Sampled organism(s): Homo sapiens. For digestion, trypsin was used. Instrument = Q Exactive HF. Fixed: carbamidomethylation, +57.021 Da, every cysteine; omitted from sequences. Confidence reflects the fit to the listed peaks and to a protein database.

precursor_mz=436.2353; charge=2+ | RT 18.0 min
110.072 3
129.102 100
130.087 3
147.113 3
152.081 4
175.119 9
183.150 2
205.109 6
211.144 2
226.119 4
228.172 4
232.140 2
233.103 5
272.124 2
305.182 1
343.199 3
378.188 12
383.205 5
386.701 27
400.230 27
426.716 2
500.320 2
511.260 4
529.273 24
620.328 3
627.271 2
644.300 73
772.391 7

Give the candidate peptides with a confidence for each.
{"VKDEPQR": 0.99}

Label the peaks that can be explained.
[(175.119, "y1"), (211.144, "b2-17"), (226.119, "int PQ"), (228.172, "b2"), (343.199, "b3"), (378.188, "y6-17(2+)"), (383.205, "y3-17"), (386.701, "y6(2+)"), (400.230, "y3"), (511.260, "y4-18"), (529.273, "y4"), (627.271, "y5-17"), (644.300, "y5"), (772.391, "y6")]

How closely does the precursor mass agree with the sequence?
Theory gives m/z 436.2352; the error is then +0.1 ppm.

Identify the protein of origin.
Non-histone chromosomal protein HMG-17 (HMGN2, P05204), residues 17 to 23 (shared; other genes: 1).